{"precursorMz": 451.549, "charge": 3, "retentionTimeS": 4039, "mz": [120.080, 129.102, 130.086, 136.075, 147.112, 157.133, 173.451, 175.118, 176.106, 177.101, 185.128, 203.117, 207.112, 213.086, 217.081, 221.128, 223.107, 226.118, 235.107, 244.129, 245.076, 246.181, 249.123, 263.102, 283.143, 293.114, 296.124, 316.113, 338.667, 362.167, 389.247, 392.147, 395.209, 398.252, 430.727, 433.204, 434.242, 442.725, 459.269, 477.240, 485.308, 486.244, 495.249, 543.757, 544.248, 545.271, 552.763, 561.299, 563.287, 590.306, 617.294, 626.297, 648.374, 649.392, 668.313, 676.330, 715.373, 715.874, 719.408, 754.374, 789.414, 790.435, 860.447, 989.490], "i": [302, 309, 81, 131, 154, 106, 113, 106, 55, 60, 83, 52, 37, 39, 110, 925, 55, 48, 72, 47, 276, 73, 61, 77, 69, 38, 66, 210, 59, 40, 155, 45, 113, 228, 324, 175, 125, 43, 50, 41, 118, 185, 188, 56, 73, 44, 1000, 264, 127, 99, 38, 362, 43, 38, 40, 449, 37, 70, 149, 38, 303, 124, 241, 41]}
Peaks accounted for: no assignments
First choice: unidentified
Neutral mass: 1351.625 Da

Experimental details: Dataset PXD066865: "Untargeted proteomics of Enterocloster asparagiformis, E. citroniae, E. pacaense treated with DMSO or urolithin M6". The protease used was trypsin. Instrument for these spectra: Orbitrap Fusion.